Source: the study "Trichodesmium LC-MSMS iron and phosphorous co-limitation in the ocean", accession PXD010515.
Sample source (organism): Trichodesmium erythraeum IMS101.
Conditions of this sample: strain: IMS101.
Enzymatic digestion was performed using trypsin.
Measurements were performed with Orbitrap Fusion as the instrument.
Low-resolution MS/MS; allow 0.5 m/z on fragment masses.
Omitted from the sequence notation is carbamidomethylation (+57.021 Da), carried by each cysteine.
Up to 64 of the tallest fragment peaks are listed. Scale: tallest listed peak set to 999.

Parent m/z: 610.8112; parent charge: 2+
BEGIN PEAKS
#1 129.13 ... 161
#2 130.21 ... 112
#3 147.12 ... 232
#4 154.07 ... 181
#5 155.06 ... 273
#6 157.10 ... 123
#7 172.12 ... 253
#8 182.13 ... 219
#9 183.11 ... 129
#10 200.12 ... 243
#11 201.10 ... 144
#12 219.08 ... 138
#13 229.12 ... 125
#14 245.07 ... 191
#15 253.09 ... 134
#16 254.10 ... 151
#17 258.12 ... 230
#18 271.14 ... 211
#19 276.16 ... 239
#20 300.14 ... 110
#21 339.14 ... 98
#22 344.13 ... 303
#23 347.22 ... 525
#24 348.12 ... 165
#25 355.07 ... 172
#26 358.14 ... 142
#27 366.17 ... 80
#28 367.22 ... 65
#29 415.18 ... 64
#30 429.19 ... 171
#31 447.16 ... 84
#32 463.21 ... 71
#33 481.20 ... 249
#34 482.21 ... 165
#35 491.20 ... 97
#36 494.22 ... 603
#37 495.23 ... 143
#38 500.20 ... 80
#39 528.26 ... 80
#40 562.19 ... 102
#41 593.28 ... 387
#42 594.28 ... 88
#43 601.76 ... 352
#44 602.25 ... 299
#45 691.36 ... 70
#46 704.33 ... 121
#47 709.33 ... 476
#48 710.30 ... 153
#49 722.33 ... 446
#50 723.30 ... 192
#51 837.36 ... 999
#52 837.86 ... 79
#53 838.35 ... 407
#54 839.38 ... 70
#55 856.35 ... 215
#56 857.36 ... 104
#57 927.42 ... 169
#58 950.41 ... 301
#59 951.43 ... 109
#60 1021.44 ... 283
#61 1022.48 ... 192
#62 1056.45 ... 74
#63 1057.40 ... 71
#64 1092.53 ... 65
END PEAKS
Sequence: QAALDEVFAEK, 99%
Modified residues: none
Molecular formula: C54H85N13O19
Calculated monoisotopic mass: 1219.6085 Da
Error: -0.5 ppm
Explained intensity: 64%
Cleavages seen: 10 of 10
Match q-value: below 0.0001
Protein match: 6-phosphogluconolactonase (pgl, Q118T7)
Location: 199-209
Stretches of unproven order: none
Fragment ions:
y1: 147.12
y2: 276.16
y3: 347.22
y4: 494.22
y5: 593.28
y6: 722.33
y7: 837.36
y8: 950.41
y9: 1021.44
y10: 1092.53
b2: 200.12
b3: 271.14
y1-H2O: 129.13
y2-H2O: 258.12
y6-H2O: 704.33
b2-H2O: 182.13
b3-H2O: 253.09
b3-NH3: 254.10
b4-H2O: 366.17
b5-H2O: 481.20
b7-H2O: 709.33
b8-H2O: 856.35
b9-H2O: 927.42
b10-H2O: 1056.45
a2: 172.12
precursor-H2O++: 601.76
y4 M+1: 495.23
y5 M+1: 594.28
y6 M+1: 723.30
y8 M+1: 951.43
y9 M+1: 1022.48